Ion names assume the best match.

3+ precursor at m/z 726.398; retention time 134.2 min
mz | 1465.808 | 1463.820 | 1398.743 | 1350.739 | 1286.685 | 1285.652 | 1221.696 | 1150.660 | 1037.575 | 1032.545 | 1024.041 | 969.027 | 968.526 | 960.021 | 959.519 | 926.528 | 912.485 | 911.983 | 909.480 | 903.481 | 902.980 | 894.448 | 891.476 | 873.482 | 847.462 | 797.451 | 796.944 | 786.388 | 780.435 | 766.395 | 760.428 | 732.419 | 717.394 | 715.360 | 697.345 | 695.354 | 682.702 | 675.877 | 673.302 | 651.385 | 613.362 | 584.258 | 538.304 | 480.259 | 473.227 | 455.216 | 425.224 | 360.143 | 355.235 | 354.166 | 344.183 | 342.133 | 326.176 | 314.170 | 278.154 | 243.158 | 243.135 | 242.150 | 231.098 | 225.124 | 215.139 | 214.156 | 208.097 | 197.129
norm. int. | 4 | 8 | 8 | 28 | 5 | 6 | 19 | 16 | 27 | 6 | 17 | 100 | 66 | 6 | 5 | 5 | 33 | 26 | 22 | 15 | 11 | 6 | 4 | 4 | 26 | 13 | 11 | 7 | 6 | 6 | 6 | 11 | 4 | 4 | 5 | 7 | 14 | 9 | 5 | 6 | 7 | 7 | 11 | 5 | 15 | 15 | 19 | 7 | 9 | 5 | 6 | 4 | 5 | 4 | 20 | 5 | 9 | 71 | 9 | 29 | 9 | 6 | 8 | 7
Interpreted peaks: a2 at 214.16; internal LE-28 at 215.14; b2-17 at 225.12; internal ET at 231.10; b2 at 242.15; internal LE at 243.14; y2 at 278.15; internal IEA at 314.17; internal ETE-18 at 342.13; internal LET at 344.18; b3 at 355.24; internal ETE at 360.14; y3 at 425.22; internal LETE at 473.23; y4 at 538.30; y5 at 651.39; y11^2+ at 675.88; b6-17 at 697.35; y12^2+ at 732.42; y6 at 780.44; y13^2+ at 796.94; y13^2+ M+1 at 797.45; y14^2+ at 847.46; y7-18 at 891.48; y15-18^2+ at 902.98; y15-18^2+ M+1 at 903.48; y7 at 909.48; y15^2+ at 911.98; y15^2+ M+1 at 912.49; y16-18^2+ at 959.52; y16-17^2+ at 960.02; y16^2+ at 968.53; y16^2+ M+1 at 969.03; y17-17^2+ at 1024.04; y17^2+ at 1032.55; y8 at 1037.58; y9 at 1150.66; y10 at 1221.70; y11 at 1350.74; y12 at 1463.82
Potential peptides:
1. LQLETEIEALKEELLFMK (prob. 0.99)
Modifications: none; Molecular formula: C99H165N21O31S; Protein: Keratin 18 (KRT18, A0A5G2RBD3); Species: Sus scrofa; Observed mass: 2176.172 Da

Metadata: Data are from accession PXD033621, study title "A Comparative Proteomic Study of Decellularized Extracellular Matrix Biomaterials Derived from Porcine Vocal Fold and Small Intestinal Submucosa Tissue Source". The sample was taken from Sus scrofa. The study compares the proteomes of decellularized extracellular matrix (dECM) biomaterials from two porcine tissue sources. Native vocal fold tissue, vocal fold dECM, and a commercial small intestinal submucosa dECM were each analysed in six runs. Sample details: material: vocal fold; treatment: decellularized. Protease: trypsin. The peptides were measured on Orbitrap Fusion.